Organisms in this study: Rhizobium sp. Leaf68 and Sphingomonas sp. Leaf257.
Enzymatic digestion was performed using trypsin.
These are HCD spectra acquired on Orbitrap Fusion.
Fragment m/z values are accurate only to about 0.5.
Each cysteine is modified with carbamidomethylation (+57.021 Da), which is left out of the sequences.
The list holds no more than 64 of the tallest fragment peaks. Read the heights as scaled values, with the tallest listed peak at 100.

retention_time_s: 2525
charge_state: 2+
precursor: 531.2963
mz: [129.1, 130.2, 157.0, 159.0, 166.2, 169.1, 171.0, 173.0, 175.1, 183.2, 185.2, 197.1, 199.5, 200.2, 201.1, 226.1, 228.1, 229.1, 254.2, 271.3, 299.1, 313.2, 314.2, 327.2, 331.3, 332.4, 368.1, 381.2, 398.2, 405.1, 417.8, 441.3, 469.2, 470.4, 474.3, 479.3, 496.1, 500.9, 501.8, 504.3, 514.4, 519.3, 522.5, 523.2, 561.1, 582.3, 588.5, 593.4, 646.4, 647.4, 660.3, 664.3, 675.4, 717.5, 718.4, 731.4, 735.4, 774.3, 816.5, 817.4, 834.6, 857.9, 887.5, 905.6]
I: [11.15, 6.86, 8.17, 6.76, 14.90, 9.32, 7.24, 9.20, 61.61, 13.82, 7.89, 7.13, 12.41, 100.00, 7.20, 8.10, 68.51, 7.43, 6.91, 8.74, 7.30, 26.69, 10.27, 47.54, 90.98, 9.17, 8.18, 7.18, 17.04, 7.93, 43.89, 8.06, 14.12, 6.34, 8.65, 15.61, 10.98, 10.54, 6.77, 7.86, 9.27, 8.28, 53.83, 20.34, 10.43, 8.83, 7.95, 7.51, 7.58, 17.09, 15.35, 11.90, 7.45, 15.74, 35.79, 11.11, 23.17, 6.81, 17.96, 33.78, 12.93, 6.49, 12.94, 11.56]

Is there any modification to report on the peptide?
No modification to report.

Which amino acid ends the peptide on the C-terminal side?
Arginine, written R.

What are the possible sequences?
1. NIVAAFDRR (very strong, 99%)

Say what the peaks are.
y1 (175.1) | a2 (200.2) | b2 (228.1) | a3 (299.1) | y2-H2O (313.2) | b3 (327.2) | y2 (331.3) | y6^2 (368.1) | b4-NH3 (381.2) | b4 (398.2) | y7^2 (417.8) | a5 (441.3) | b5 (469.2) | y8^2 (474.3) | precursor-H2O^2 (522.5) | y4 (593.4) | y5-H2O (646.4) | y5-NH3 (647.4) | y5 (664.3) | y6-NH3 (718.4) | b7 (731.4) | y6 (735.4) | y7-H2O (816.5) | y7-NH3 (817.4) | y7 (834.6) | b8 (887.5)

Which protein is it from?
M13 family metallopeptidase (N4G62_01800, A0ABU5LLF2, Sphingomonas sanguinis), residues 389 to 397.

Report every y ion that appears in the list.
y1, y2, y4, y5, y6, y7 and y8.